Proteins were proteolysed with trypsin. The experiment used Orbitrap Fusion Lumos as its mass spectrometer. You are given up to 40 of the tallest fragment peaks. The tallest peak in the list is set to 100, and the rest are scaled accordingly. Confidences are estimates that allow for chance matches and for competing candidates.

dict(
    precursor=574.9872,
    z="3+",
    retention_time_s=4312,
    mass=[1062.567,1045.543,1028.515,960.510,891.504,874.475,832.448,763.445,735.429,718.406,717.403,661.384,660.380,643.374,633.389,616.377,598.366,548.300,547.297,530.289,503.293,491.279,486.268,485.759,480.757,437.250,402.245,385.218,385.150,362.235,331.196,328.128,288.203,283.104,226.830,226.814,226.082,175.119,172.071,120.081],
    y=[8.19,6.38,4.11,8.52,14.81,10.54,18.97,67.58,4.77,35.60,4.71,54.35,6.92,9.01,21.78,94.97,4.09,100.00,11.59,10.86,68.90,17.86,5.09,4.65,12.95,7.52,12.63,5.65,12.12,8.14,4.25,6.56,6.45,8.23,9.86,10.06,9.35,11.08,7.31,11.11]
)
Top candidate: [TMTpro]-GEGLGNQFLTNIR
Assignment confidence: secure
Calculated monoisotopic mass: 1721.9385 Da | Precursor error: +0.7 ppm | Share of listed intensity explained: 85% | Cleavages seen: 12 of 12 | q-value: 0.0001 | Measured neutral mass: 1721.940 Da
Assigned peaks: 548.300 b3, 616.377 y5, 503.293 y4, 763.445 y6, 661.384 b4, 718.406 b5, 633.389 a4, 832.448 b6, 491.279 b2, 891.504 y7, 402.245 y3, 120.081 Imm-F, 175.119 y1, 530.289 b3-H2O, 874.475 y7-NH3, 643.374 b4-H2O, 960.510 b7, 1062.567 y9, 362.235 b1, 437.250 y7-H2O(2+), 172.071 int GN, 288.203 y2, 1045.543 y9-NH3, 385.218 y3-NH3, 486.268 y4-NH3, 598.366 y5-H2O